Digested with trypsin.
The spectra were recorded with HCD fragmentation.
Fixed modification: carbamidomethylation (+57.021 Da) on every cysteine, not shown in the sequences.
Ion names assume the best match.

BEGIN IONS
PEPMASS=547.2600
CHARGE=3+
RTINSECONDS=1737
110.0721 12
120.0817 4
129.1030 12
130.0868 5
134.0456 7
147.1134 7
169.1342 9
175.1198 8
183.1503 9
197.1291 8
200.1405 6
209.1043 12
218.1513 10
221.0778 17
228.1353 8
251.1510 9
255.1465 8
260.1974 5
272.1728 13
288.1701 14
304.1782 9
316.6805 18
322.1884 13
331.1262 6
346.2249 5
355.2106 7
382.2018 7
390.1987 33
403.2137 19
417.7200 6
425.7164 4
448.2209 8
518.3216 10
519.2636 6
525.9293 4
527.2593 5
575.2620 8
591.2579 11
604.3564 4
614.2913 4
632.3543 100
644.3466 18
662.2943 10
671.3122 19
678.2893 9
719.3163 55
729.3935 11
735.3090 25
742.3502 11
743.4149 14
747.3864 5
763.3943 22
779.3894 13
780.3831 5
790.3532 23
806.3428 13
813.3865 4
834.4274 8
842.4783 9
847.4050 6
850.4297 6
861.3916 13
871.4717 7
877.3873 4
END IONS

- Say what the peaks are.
  175.1198: y1
272.1728: y2
403.2137: y3
575.2620: y5
662.2943: y6
719.3163: y7
790.3532: y8
861.3916: y9
209.1043: b2
322.1884: b3
288.1701: b6++
632.3543: b7
316.6805: b7++
779.3894: b8
390.1987: b8++
850.4297: b9
425.7164: b9++
255.1465: y2-NH3
304.1782: b3-H2O
604.3564: a7
525.9293: parent-CH4SO+++
169.1342: internal PV-CO
197.1291: internal PV
110.0721: imm H

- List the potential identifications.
  1. HALPVGGM[Oxidation]AAGSGDMPR, probability 0.90